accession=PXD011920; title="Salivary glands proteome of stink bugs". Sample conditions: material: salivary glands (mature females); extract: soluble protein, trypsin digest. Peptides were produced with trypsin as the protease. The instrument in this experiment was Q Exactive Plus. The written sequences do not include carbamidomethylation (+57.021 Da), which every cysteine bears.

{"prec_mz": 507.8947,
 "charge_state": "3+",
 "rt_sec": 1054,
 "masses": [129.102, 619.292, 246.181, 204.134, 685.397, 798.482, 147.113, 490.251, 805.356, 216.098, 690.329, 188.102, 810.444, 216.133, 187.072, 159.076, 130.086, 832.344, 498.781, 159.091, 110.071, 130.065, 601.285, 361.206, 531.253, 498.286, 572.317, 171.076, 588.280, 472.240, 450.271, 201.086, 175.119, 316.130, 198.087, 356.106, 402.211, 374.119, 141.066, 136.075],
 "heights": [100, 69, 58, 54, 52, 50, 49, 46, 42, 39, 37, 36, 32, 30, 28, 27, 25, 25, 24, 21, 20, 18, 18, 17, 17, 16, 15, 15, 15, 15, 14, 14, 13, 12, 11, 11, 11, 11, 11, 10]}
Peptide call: SKWEGEDAEEDVK
Certainty: secure
Mods: none | Chemical formula: C64H96N16O27 | Monoisotopic mass: 1520.6631 Da | Precursor error: -0.5 ppm | Explained intensity: 62% | Bond coverage: 11 of 12 | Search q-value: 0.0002 | Residues the ladder does not order: S1-K2
Marked peaks:
y1-H2O	129.102
y1-NH3	130.086
y1	147.113
EG-CO internal	159.076
immonium W	159.091
EG internal	187.072
AE internal	201.086
b2	216.133
y2	246.181
WE internal	316.130
EED-H2O internal	356.106
y3	361.206
EED internal	374.119
b3	402.211
y4-H2O	472.240
y4	490.251
b4	531.253
b5	588.280
y5-H2O	601.285
y5	619.292
y6	690.329
y7	805.356
b7	832.344